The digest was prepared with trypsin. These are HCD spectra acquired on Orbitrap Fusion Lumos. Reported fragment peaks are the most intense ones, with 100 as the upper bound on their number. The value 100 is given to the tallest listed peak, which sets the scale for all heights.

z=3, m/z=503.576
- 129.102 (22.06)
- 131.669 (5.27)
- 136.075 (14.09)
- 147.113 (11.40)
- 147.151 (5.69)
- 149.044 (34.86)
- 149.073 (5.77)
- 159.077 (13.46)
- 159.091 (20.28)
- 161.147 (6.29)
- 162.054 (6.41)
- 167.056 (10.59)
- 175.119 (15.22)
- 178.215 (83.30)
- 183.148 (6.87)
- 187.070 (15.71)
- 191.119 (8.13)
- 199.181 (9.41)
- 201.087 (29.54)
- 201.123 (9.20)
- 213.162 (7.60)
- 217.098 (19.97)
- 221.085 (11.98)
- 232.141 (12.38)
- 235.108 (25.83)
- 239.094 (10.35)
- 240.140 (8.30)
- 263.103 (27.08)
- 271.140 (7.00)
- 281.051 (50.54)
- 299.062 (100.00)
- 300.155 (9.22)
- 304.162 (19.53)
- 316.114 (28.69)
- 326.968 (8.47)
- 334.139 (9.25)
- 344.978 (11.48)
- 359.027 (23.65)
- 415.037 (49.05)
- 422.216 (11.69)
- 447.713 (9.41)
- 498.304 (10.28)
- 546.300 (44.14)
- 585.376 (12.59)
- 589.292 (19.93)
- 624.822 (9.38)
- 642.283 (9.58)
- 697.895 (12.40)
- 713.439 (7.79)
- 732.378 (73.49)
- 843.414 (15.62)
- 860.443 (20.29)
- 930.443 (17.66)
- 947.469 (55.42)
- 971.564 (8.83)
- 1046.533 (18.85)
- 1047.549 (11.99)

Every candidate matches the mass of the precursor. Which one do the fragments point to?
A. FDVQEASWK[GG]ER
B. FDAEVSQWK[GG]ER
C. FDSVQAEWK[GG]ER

B. Per candidate, the matched b and y ions number 5 for A, 9 for B and 5 for C.

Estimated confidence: confident, 99%
Fragment assignments: 159.091 [W immonium], 175.119 [y1+], 235.108 [a2+], 263.103 [b2+], 300.155 [int. AEV], 304.162 [y2+], 316.114 [int. DAE], 334.139 [b3+], 546.300 [y3+], 732.378 [y4+], 843.414 [y5-NH3+], 860.443 [y5+], 930.443 [y6-NH3+], 947.469 [y6+], 1046.533 [y7+]